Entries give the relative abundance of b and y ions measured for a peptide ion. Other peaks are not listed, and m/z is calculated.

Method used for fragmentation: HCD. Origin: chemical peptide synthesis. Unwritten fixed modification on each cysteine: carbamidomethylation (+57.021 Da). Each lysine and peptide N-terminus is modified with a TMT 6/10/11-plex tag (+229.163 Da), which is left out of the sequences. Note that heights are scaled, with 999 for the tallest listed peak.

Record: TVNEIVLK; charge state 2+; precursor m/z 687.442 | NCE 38
331.22 889 b1
376.28 979 y1
430.29 410 b2
489.36 819 y2
544.33 320 b3
588.43 769 y3
673.37 999 b4
701.51 400 y4
786.46 849 b5
830.55 210 y5
885.52 699 b6
944.60 410 y6
998.61 290 b7
1043.67 270 y7

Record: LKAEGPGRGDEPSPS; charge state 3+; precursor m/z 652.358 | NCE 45
203.10 999 y2
290.13 60 y3
343.25 140 b1
350.76 90 b2++
386.28 60 b3++
387.19 30 y4
450.80 230 b4++
479.31 140 b5++
527.84 10 b6++
556.35 100 b7++
700.51 40 b2
720.42 290 b10++
784.94 80 b11++
806.91 30 y14++
900.59 50 b4
957.61 20 b5
998.45 20 y10
1055.48 90 y11
1255.55 30 y13

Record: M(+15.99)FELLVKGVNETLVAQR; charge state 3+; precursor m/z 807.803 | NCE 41
175.12 999 y1
303.18 132 y2
344.21 24 y6++
374.21 277 y3
377.21 108 b1
524.27 60 b2
586.37 205 y5
653.32 132 b3
668.41 36 b7++
687.41 457 y6
696.92 60 b8++
722.43 169 y11++
746.45 36 b9++
766.40 132 b4
771.96 265 y12++
803.48 36 b10++
828.50 144 y13++
868.00 24 b11++
879.48 84 b5
885.05 72 y14++
918.52 24 b12++
930.50 277 y8
949.57 36 y15++
978.55 36 b6
1023.10 48 y16++
1029.57 120 y9
1086.59 674 y10
1443.85 169 y11
1542.92 108 y12
1656.00 48 y13